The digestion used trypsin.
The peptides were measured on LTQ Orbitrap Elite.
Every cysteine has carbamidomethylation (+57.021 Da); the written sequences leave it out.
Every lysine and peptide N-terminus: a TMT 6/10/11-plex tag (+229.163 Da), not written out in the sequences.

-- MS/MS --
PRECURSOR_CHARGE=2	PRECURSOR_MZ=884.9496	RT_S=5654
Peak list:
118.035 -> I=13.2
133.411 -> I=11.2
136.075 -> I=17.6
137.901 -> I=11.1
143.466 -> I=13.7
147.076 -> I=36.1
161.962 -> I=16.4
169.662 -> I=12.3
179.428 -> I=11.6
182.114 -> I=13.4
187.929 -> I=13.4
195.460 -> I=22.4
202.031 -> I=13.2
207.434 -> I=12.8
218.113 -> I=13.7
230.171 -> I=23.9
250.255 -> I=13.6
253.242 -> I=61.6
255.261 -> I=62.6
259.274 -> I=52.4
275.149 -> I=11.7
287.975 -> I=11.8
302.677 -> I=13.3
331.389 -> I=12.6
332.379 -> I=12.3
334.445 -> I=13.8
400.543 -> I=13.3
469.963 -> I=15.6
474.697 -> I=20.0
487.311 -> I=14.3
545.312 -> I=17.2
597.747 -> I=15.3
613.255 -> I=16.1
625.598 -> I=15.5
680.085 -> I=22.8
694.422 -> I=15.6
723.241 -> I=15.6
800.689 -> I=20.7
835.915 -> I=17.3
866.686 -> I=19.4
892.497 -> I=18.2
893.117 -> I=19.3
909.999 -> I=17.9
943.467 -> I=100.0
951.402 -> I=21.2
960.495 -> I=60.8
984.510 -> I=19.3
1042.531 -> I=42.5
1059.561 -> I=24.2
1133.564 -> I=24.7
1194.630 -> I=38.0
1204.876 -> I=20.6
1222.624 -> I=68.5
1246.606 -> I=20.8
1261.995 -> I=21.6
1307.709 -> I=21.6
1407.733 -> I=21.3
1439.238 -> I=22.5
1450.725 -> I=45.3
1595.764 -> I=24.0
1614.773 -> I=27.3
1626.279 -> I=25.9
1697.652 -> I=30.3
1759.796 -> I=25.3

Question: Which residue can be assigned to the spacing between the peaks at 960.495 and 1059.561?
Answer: Observed 99.066, residue mass 99.068, matched to valine (V).

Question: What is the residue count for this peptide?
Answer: 14 residues in total.

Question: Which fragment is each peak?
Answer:
ion	m/z
y1 +Q	147.08
y2 +A	218.11
b3 +TVD	545.31
b7	960.50
b8 +V	1059.56
b9 +Y	1222.62
b11 +ID	1450.73
b7-NH3	943.47
b8-NH3	1042.53
a9	1194.63
imm. Y	136.08
tag ion	230.17

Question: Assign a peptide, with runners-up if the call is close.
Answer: TVDRSGDVYIDTAQ
Est. probability: 0.99
Close rivals: none found